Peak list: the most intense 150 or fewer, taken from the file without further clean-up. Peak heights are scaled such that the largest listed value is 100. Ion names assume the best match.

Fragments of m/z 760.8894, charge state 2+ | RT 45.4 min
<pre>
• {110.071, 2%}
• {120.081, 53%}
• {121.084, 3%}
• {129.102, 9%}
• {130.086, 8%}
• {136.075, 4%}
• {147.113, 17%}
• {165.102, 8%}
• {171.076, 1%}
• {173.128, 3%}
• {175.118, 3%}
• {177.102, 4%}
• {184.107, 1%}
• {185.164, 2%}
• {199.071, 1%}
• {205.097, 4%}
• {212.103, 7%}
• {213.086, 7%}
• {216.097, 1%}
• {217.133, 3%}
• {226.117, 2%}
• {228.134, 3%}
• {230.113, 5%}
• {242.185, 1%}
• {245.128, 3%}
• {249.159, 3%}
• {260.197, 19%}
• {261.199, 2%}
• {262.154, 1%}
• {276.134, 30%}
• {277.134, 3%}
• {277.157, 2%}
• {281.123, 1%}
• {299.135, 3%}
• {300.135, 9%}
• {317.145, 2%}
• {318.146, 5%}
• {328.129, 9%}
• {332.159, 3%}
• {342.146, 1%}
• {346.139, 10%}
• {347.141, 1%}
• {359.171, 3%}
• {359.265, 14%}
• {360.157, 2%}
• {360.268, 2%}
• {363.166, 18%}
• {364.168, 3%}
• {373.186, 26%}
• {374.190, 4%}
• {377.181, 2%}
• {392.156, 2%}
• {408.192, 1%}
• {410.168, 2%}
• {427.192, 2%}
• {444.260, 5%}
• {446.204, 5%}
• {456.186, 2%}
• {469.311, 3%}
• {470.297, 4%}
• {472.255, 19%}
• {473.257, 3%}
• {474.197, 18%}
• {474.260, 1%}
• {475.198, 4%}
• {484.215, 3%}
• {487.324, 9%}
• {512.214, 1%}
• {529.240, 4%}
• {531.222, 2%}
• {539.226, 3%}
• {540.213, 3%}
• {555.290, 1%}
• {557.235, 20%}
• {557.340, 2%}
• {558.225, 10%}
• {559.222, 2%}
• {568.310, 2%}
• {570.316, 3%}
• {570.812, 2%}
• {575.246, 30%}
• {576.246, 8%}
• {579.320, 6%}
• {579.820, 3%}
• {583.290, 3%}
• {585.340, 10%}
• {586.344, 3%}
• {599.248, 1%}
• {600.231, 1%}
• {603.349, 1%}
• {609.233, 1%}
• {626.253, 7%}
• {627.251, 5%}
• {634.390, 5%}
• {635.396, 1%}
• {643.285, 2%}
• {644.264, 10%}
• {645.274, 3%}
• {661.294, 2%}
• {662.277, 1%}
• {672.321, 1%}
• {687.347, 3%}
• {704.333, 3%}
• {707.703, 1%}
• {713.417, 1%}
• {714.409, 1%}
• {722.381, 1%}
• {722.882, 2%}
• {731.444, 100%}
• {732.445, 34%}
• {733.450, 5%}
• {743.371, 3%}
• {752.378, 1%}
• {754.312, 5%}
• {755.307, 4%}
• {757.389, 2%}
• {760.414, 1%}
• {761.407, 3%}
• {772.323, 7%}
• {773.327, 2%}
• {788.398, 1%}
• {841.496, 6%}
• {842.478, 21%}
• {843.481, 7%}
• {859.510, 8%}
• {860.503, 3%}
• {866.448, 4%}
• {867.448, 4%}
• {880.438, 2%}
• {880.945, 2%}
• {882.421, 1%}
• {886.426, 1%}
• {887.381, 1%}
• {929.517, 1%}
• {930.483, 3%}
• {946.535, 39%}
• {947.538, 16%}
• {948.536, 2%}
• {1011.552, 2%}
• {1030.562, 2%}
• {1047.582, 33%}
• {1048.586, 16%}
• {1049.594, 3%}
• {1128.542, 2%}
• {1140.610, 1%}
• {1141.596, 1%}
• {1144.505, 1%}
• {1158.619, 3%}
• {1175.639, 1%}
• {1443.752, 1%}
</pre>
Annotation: 147.113 y1 +K, 260.197 y2 +L, 359.265 y3 +V, 487.324 y4 +Q, 634.390 y5 +F, 731.444 y6 +P, 859.510 y7 +Q, 946.535 y8 +S, 1047.582 y9 +T, 1175.639 y10 +Q, 199.071 b2 +[-17.0265]-QS, 346.139 b3 +F, 474.197 b4 +Q, 575.246 b5 +T, 662.277 b6 +S, 887.381 b8 +QP, 129.102 y1-H2O, 130.086 y1-NH3, 242.185 y2-H2O, 469.311 y4-H2O, 470.297 y4-NH3, 842.478 y7-NH3, 1030.562 y9-NH3, 1158.619 y10-NH3, 579.320 y10-H2O(2+), 328.129 b3-H2O, 456.186 b4-H2O, 557.235 b5-H2O, 644.264 b6-H2O, 772.323 b7-H2O, 1144.505 b10-H2O, 171.076 a2, 318.146 a3, 446.204 a4, 752.378 precursor-NH3(2+), 212.103 QT-H2O internal, 216.097 SQ internal, 217.133 PF-CO internal, 226.117 QP internal, 228.134 QV internal, 230.113 QT internal, 245.128 PF internal, 276.134 FQ internal, 299.135 QTS-H2O internal, 317.145 QTS internal, 359.171 FQT-H2O internal, 363.166 SFQ internal, 373.186 QPF internal, 377.181 FQT internal, 472.255 PFQV internal, 585.340 PFQVL internal, 120.081 imm(F), 121.084 imm(F) iso1, 261.199 y2 iso1, 277.134 FQ internal iso1, 347.141 b3 iso1, 360.268 y3 iso1, 364.168 SFQ internal iso1, 374.190 QPF internal iso1, 473.257 PFQV internal iso1, 474.260 PFQV internal iso2, 475.198 b4 iso1, 576.246 b5 iso1, 579.820 y10-H2O(2+) iso1, 586.344 PFQVL internal iso1, 635.396 y5 iso1, 732.445 y6 iso1, 733.450 y6 iso2, 773.327 b7-H2O iso1, 843.481 y7-NH3 iso1, 947.538 y8 iso1, 948.536 y8 iso2, 1048.586 y9 iso1, 1049.594 y9 iso2
Interpretation: [-17.0265]-QSFQTSQPFQVLK (99%)
Precursor mass error: -1.9 ppm
Intensity explained: 78%
Cleavages seen: 11 of 12
Source protein: DNA polymerase kappa (POLK, Q9UBT6)
Position in protein: 591-603
Measured neutral mass: 1519.764 Da
Stretches of unproven order: Q1-S2

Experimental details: The specimen is from Homo sapiens. Peptides were produced with trypsin as the protease. Fragmentation technique: HCD.